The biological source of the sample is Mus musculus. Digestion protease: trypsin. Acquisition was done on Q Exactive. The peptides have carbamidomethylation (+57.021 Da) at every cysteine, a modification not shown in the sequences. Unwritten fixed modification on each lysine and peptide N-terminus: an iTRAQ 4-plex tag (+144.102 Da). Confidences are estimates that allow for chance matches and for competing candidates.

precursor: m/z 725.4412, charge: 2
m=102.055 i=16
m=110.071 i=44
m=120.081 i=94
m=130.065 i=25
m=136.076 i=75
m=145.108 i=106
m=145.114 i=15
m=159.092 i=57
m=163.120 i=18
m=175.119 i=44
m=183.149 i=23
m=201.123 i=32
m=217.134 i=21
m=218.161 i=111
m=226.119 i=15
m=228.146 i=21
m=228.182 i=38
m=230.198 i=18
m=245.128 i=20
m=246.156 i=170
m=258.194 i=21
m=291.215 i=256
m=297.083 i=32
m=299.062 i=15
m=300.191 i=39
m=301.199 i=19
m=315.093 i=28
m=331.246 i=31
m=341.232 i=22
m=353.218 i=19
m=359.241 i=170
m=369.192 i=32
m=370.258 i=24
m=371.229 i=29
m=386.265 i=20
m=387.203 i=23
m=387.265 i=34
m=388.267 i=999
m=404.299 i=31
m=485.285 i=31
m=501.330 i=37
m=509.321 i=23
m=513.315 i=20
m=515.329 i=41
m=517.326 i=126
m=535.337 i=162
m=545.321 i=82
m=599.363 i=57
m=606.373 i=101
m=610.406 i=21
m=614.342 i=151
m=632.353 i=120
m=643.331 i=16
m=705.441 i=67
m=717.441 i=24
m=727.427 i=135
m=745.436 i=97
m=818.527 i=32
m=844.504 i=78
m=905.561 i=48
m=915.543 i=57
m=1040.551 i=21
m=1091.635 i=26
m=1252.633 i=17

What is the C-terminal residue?
Residue: lysine (K).

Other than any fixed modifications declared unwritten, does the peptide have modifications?
No, none.

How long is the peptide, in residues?
10 residues in total.

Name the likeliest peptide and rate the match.
TLWSLVAFPK
How sure: firm

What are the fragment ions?
291.215 = y1, 388.267 = y2, 535.337 = y3, 606.373 = y4, 705.441 = y5, 818.527 = y6, 905.561 = y7, 1091.635 = y8, 246.156 = b1, 359.241 = b2, 545.321 = b3, 632.353 = b4, 745.436 = b5, 844.504 = b6, 915.543 = b7, 370.258 = y2-18, 341.232 = b2-18, 614.342 = b4-18, 727.427 = b5-18, 218.161 = a1, 331.246 = a2, 517.326 = a3, 717.441 = a5, 201.123 = SL internal, 217.134 = FP-28 internal, 245.128 = FP internal, 300.191 = SLV internal, 369.192 = LWS-18 internal, 371.229 = SLVA internal, 387.203 = LWS internal, 120.081 = imm. F, 159.092 = imm. W, 145.108 = cleaved tag

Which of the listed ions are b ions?
b1, b2, b3, b4, b5, b6 and b7.

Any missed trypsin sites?
The peptide contains none.